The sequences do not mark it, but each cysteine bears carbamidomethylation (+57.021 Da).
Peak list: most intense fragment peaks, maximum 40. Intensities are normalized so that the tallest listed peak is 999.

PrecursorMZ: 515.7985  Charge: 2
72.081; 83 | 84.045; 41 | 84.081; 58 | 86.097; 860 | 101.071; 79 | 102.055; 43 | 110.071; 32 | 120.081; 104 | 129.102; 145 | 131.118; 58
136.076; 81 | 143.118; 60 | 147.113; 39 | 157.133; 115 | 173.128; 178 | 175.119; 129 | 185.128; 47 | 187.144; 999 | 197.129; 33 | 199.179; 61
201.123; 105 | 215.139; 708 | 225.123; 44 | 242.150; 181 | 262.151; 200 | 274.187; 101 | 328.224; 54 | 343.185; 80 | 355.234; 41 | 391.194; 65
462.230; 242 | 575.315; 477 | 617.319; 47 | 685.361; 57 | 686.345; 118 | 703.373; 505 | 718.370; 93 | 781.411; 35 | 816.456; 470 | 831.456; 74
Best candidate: TLIQLAESR (99%)
PTMs: none
Molecular formula: C44H79N13O15
Calculated monoisotopic mass: 1029.5819 Da
Precursor error: +0.6 ppm
Protein's organism: Frankia alni
Ions assigned:
72.081; 83 (unknown) | 84.045; 41 (Imm-E-18) | 84.081; 58 (unknown) | 86.097; 860 (Imm-L/I) | 101.071; 79 (Imm-Q) | 102.055; 43 (Imm-E) | 110.071; 32 (unknown) | 120.081; 104 (unknown) | 129.102; 145 (unknown) | 131.118; 58 (unknown)
136.076; 81 (unknown) | 143.118; 60 (unknown) | 147.113; 39 (unknown) | 157.133; 115 (internal LA-28) | 173.128; 178 (unknown) | 175.119; 129 (y1) | 185.128; 47 (internal LA) | 187.144; 999 (a2) | 197.129; 33 (b2-18) | 199.179; 61 (unknown)
201.123; 105 (unknown) | 215.139; 708 (b2) | 225.123; 44 (unknown) | 242.150; 181 (internal IQ) | 262.151; 200 (y2) | 274.187; 101 (unknown) | 328.224; 54 (b3) | 343.185; 80 (y6-18^2) | 355.234; 41 (internal LIQ) | 391.194; 65 (y3)
462.230; 242 (y4) | 575.315; 477 (y5) | 617.319; 47 (unknown) | 685.361; 57 (y6-18) | 686.345; 118 (y6-17) | 703.373; 505 (y6) | 718.370; 93 (unknown) | 781.411; 35 (unknown) | 816.456; 470 (y7) | 831.456; 74 (unknown)

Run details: Sample species: Frankia alni. Conditions of this sample: strain: ACN14a. Digested with trypsin. Acquisition instrument: Q Exactive HF.